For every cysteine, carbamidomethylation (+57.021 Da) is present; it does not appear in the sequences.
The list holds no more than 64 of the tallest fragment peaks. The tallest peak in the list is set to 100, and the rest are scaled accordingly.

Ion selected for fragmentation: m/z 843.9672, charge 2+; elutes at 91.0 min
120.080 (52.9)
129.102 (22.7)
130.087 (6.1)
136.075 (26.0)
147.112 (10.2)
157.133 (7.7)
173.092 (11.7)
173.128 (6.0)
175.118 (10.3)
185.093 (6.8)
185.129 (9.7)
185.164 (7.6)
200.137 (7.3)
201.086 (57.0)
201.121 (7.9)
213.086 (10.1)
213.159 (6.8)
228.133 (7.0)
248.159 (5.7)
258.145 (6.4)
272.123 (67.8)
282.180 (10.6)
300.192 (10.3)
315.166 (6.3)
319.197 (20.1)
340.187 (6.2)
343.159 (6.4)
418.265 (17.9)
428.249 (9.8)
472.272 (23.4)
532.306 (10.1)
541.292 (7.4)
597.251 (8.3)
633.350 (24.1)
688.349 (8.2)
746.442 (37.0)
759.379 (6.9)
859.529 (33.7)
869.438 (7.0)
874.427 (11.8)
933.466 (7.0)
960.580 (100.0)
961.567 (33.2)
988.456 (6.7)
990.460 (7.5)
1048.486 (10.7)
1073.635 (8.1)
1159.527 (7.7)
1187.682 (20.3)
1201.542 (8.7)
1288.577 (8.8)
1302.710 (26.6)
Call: AEALDNITILTNVATK (confidence 99%)
Mods: none
Molecular formula: C73H127N19O26
Calculated monoisotopic mass: 1685.9200 Da
Precursor mass error: -0.1 ppm
Share of listed intensity explained: 65%
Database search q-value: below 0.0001
Neutral mass: 1685.920 Da
Peaks accounted for:
y1	147.11
y2	248.16
y3	319.20
y4	418.27
y5	532.31
y6	633.35
y7	746.44
y8	859.53
y9	960.58
y10	1073.64
y11	1187.68
y12	1302.71
b2	201.09
b3	272.12
y1-18	129.10
y1-17	130.09
y9-17^2	472.27
b6-17	597.25
a2	173.09
internal-AL-28	157.13
internal-AL	185.13
internal-NI-28	200.14
internal-NI	228.13
internal-TNV	315.17
internal-LDN	343.16
internal-LTNV	428.25

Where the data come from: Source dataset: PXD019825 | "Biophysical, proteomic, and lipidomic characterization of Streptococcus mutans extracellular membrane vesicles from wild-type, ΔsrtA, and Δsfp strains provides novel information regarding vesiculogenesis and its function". Source species: Streptococcus mutans serotype C. Protease used: trypsin. MS/MS acquired on Q Exactive HF.